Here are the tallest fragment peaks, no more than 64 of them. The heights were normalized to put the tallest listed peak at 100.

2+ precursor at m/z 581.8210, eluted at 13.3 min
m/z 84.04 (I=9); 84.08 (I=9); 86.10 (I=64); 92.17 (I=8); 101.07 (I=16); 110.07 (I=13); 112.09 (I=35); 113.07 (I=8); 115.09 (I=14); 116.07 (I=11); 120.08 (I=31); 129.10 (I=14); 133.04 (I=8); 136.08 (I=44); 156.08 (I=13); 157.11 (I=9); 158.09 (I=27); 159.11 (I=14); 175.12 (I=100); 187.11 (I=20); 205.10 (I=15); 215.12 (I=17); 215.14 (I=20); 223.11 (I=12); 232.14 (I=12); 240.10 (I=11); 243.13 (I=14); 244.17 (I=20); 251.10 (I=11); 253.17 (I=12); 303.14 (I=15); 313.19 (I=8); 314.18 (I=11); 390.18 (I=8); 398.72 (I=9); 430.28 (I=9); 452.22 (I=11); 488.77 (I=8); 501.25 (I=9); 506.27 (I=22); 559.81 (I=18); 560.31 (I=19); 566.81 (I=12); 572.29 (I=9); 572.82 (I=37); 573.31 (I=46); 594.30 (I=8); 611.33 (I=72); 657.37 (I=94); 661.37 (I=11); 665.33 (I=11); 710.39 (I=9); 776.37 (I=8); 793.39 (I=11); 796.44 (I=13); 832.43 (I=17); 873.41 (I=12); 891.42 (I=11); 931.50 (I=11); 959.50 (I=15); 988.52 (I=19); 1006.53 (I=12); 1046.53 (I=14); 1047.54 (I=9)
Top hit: VSYRPTQVGR
Conf.: confident
Error: +1.7 ppm; Cleavages seen: 6 of 9; Protein: Tenascin-R (Tnr, Q8BYI9); Position in protein: 896-905; Neutral mass: 1161.627 Da; Stretches of unproven order: V1-S2, Y3-R4, T6-Q7
Ion assignments: y1 +R (175.12), y2 +G (232.14), y5 +TQV (560.31), y6 +P (657.37), y8 2+ +YR (488.77), b2 +VS (187.11), b4 +YR (506.27), b7 +PTQ (832.43), b8 +V (931.50), b9 +G (988.52), y1-H2O (157.11), y1-NH3 (158.09), y2-NH3 (215.12), y3-NH3 (314.18), y7-NH3 (796.44), y7-NH3 2+ (398.72), y8-NH3 (959.50), y9-NH3 (1046.53), a2 (159.11), p-H2O 2+ (572.82), p-NH3 2+ (573.31), internal SY-CO (223.11), internal SY (251.10), immonium Q-NH3 (84.04), immonium Q (101.07), immonium R-NH3 (112.09), immonium Y (136.08)

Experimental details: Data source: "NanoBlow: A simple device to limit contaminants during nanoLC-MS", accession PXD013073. Sample from Mus musculus. Sample details: material: brain tryptic digest; dose: 500 ng peptide injected. The digest was prepared with trypsin. Acquisition: HCD on Q Exactive.